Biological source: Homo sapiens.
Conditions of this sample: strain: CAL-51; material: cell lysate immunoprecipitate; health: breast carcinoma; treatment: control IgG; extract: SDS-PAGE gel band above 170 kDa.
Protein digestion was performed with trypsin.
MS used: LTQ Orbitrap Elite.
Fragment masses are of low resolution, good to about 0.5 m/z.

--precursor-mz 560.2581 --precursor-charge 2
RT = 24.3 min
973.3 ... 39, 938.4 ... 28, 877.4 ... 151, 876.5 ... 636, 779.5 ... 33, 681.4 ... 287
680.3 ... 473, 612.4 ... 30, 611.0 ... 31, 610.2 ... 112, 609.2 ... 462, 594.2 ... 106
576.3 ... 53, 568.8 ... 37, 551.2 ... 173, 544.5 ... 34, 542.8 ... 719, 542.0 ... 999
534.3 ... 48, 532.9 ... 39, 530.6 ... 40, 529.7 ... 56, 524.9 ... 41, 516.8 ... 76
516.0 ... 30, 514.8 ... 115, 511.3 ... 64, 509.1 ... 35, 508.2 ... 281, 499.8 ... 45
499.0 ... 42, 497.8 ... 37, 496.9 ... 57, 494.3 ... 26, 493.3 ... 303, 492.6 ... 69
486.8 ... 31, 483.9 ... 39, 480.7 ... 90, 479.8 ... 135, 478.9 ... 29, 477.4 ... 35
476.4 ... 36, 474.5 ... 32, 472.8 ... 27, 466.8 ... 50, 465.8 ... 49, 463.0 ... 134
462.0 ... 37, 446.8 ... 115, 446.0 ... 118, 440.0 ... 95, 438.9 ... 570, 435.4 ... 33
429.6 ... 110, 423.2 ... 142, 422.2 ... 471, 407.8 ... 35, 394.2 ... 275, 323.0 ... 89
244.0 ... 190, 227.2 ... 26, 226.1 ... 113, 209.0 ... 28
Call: ENPVATNSC[Carbamidomethyl]K (confidence 0.99)
Calculated mass: 1118.5026 Da | Mass error: -0.9 ppm | Explained intensity: 52% | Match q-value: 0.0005 | Taxon: Homo sapiens | Order not shown by the fragments: E1-N2, S8-C9
What each peak is:
973.3 ... 39 (b9), 938.4 ... 28 (none), 877.4 ... 151 (y8 isotope), 876.5 ... 636 (y8), 779.5 ... 33 (y7), 681.4 ... 287 (none)
680.3 ... 473 (y6), 612.4 ... 30 (b6), 611.0 ... 31 (none), 610.2 ... 112 (y5 isotope), 609.2 ... 462 (y5), 594.2 ... 106 (b6-18)
576.3 ... 53 (none), 568.8 ... 37 (none), 551.2 ... 173 (precursor-18^2+), 544.5 ... 34 (none), 542.8 ... 719 (none), 542.0 ... 999 (none)
534.3 ... 48 (none), 532.9 ... 39 (none), 530.6 ... 40 (none), 529.7 ... 56 (none), 524.9 ... 41 (none), 516.8 ... 76 (none)
516.0 ... 30 (none), 514.8 ... 115 (none), 511.3 ... 64 (b5), 509.1 ... 35 (y4 isotope), 508.2 ... 281 (y4), 499.8 ... 45 (none)
499.0 ... 42 (none), 497.8 ... 37 (none), 496.9 ... 57 (none), 494.3 ... 26 (none), 493.3 ... 303 (b5-18), 492.6 ... 69 (none)
486.8 ... 31 (none), 483.9 ... 39 (none), 480.7 ... 90 (none), 479.8 ... 135 (none), 478.9 ... 29 (none), 477.4 ... 35 (none)
476.4 ... 36 (none), 474.5 ... 32 (none), 472.8 ... 27 (none), 466.8 ... 50 (none), 465.8 ... 49 (none), 463.0 ... 134 (none)
462.0 ... 37 (none), 446.8 ... 115 (none), 446.0 ... 118 (none), 440.0 ... 95 (none), 438.9 ... 570 (y8^2+), 435.4 ... 33 (none)
429.6 ... 110 (none), 423.2 ... 142 (none), 422.2 ... 471 (b4-18), 407.8 ... 35 (none), 394.2 ... 275 (y3), 323.0 ... 89 (b3-18)
244.0 ... 190 (b2), 227.2 ... 26 (none), 226.1 ... 113 (b2-18), 209.0 ... 28 (none)